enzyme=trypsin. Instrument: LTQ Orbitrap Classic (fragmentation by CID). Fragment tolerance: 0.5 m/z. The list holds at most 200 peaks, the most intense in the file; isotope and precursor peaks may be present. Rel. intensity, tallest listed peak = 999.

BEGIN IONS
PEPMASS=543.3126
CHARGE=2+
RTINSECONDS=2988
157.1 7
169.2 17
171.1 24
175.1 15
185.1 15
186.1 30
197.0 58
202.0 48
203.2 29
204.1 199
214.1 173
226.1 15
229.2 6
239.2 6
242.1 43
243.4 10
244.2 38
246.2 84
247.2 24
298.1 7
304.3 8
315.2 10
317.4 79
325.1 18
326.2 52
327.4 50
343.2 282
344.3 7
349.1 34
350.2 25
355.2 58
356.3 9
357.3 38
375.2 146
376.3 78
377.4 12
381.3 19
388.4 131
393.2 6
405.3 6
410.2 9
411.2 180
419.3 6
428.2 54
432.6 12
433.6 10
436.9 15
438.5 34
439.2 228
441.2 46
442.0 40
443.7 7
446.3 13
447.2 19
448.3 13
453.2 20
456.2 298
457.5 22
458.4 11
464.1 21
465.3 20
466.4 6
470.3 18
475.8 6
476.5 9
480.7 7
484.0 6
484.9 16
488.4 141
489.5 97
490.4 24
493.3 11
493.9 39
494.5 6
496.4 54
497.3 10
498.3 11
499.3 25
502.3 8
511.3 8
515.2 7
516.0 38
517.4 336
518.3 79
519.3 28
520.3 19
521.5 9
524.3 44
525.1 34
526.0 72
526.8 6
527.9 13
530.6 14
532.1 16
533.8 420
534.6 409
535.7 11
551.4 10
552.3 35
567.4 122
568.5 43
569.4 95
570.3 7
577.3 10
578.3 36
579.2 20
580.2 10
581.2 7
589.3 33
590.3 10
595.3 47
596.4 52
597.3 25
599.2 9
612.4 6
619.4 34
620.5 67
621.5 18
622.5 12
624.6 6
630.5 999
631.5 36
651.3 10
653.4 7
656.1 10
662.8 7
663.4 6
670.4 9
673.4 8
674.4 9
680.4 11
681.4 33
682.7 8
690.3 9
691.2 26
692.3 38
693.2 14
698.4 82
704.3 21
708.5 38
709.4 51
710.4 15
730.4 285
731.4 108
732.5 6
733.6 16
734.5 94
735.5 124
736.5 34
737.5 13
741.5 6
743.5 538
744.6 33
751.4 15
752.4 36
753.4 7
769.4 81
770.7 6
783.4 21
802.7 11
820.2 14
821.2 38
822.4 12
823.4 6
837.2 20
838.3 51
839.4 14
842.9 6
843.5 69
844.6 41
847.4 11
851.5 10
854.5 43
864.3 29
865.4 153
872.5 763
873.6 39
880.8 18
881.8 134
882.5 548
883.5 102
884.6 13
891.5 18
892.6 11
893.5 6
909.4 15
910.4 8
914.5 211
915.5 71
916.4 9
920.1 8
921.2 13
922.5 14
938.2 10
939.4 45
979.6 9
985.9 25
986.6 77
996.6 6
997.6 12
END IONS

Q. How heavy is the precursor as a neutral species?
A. 1084.611 Da. Working: subtract the proton mass 1.00728 from the m/z, then multiply by 2.

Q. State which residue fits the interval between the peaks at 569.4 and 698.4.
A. A residue mass of 129.0, that of glutamate (E), matches the observed gap of 129.0.

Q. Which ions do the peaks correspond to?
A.
y2 204.1
y3 317.4
y4 388.4
y5 517.4
y6 630.5
y7 743.5
y8 872.5
y9 986.6
b2 214.1
b3 343.2
b4 456.2
b5 569.4
b6 698.4
b7 769.4
b8 882.5
y5-H2O 499.3
b3-NH3 326.2
b4-NH3 439.2
b5-NH3 552.3
b6-NH3 681.4
b7-NH3 752.4
y5 13C 518.3
b5 13C 570.3
y6 13C 631.5
y7 13C 744.6
b7-NH3 13C 753.4
y8 13C 873.6
b8 13C 883.5

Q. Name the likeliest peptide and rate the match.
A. VNEIIEAIGK
P(correct): 99%
Other possibilities: n/a

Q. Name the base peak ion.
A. Assignment for m/z 630.5: y6, i.e. the last 6 residues (IEAIGK), charge 1+.